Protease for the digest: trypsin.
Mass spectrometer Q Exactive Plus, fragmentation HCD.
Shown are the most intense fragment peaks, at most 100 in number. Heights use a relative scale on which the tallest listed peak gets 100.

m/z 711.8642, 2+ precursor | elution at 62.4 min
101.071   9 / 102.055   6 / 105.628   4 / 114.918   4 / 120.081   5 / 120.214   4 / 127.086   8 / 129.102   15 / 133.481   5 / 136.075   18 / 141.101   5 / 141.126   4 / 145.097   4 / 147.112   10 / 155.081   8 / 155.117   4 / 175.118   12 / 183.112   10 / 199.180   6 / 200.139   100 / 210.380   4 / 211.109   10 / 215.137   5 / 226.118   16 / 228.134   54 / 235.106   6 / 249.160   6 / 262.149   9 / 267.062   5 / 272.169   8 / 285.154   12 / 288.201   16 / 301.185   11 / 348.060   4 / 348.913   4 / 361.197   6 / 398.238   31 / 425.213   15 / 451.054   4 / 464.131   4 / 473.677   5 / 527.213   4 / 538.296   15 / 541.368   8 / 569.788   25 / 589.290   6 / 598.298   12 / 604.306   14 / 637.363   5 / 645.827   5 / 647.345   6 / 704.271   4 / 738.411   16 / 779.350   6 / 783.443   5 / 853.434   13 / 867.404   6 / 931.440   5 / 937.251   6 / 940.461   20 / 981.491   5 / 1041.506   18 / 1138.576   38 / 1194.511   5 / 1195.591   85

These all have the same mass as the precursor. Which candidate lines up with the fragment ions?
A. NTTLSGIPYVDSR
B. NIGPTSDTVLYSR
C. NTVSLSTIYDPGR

Option B. The number of matched b and y ions is 2 for A, 14 for B and 1 for C.

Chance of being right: 99%
Annotation:
mz,ion
127.086,int GP-CO
136.075,immonium Y
155.081,int GP
175.118,y1
200.139,a2
211.109,b2-NH3
228.134,b2
262.149,y2
285.154,b3
361.197,y6-NH3^2
425.213,y3
538.296,y4
569.788,y10^2
589.290,y11-H2O^2
598.298,y11^2
637.363,y5
738.411,y6
853.434,y7
940.461,y8
981.491,b10-NH3
1138.576,y10
1195.591,y11